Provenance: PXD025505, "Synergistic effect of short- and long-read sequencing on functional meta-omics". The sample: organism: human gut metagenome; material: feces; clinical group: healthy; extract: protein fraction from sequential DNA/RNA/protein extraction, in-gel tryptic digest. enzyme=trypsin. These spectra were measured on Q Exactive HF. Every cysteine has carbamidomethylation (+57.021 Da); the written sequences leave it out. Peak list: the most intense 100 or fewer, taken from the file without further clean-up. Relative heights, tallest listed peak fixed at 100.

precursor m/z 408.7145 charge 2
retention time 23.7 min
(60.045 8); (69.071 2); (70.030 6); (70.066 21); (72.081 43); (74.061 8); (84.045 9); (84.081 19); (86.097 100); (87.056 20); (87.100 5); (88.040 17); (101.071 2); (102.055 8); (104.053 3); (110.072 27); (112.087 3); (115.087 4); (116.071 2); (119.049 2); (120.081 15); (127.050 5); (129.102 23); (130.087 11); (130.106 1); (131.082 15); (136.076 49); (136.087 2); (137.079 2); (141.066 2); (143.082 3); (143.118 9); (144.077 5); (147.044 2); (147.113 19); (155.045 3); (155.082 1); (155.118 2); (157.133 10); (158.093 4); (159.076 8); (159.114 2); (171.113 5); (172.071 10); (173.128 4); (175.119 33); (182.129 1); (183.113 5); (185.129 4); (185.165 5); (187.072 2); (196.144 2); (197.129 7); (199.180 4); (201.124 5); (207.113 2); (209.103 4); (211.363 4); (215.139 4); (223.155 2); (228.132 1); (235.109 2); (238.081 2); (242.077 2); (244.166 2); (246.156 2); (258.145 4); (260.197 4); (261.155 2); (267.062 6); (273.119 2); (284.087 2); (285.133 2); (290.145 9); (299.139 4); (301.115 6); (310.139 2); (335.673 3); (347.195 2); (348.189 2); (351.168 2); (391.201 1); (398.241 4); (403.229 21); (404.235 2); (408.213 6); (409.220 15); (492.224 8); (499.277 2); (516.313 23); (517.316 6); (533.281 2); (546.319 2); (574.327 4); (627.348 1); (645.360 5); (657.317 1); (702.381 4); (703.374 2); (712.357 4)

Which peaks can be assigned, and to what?
y_1 at 175.119; y_2 at 290.145; y_3 at 403.229; y_4 at 516.313; y_5 at 645.360; y_6 at 702.381; b_2 at 172.071; b_3 at 301.115; y_1-NH3 at 158.093; y_5-H2O at 627.348; b_2-NH3 at 155.045; b_3-NH3 at 284.087; a_1 at 87.056; a_2 at 144.077; a_3 at 273.119; Imm-E-H2O at 84.045; Imm-L/I at 86.097; Imm-D at 88.040; Imm-E at 102.055; Imm-R-NH3 at 112.087; Imm-L/I isotope at 87.100; y_3 isotope at 404.235; y_4 isotope at 517.316

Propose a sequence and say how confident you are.
NGELLDR
Confidence: 99%

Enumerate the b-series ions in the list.
b2 and b3.